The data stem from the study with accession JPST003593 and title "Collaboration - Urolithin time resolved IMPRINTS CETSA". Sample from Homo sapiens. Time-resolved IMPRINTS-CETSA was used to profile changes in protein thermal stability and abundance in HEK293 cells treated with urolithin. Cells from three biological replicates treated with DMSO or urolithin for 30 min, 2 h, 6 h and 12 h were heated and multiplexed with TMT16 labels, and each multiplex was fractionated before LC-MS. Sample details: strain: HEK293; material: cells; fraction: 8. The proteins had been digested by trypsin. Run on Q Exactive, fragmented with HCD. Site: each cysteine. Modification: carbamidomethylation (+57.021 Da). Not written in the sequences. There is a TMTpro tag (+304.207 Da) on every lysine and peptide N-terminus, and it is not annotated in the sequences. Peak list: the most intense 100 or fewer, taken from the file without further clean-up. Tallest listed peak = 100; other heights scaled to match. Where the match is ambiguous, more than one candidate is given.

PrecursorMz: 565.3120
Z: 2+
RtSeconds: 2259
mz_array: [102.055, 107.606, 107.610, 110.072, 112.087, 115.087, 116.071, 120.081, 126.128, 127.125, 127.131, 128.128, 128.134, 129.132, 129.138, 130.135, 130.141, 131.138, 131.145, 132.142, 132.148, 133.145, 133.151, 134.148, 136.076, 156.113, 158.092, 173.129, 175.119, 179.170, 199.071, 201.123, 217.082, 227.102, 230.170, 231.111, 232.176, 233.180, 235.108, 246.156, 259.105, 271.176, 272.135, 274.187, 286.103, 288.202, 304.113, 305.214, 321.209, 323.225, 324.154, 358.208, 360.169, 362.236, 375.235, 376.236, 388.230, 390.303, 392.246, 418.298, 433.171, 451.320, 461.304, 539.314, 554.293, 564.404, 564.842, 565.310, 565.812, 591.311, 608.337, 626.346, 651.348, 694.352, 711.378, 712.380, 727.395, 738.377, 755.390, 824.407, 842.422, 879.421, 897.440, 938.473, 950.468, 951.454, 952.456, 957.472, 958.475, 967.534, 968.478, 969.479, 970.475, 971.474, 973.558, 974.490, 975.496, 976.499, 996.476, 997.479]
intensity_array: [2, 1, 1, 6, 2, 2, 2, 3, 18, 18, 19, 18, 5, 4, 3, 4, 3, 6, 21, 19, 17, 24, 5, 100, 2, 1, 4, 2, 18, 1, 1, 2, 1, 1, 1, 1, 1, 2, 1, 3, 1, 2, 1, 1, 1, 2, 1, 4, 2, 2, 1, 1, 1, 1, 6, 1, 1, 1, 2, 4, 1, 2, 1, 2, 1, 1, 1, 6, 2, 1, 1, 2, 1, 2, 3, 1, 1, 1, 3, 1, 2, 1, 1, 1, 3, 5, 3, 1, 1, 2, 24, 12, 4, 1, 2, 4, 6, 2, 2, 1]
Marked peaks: 175.119 [y1] | 288.202 [y2] | 375.235 [y3] | 591.311 [y5] | 738.377 [y6] | 392.246 [b1] | 539.314 [b2] | 626.346 [b3] | 755.390 [b4] | 842.422 [b5] | 158.092 [y1-17] | 271.176 [y2-17] | 358.208 [y3-17] | 608.337 [b3-18] | 824.407 [b5-18] | 727.395 [a4] | 565.310 [parent^2] | 286.103 [int. SES-18] | 304.113 [int. SES] | 102.055 [E immonium] | 112.087 [R-17 immonium] | 120.081 [F immonium] | 305.214 [tag ion] | 126.128 [reporter ion] | 127.125 [reporter ion] | 127.131 [reporter ion] | 128.128 [reporter ion] | 128.134 [reporter ion] | 129.132 [reporter ion] | 129.138 [reporter ion] | 130.135 [reporter ion] | 130.141 [reporter ion] | 131.138 [reporter ion] | 131.145 [reporter ion] | 132.142 [reporter ion] | 132.148 [reporter ion] | 133.145 [reporter ion] | 133.151 [reporter ion] | 134.148 [reporter ion] | 376.236 [y3 iso1] | 565.812 [parent^2 iso1]
Plausible peptides:
* SFSESLR | firm
Source protein: X-ray repair cross-complementing protein 5 (XRCC5, P13010); Position in protein: 226-232; Species: Homo sapiens; Observed mass: 1128.609 Da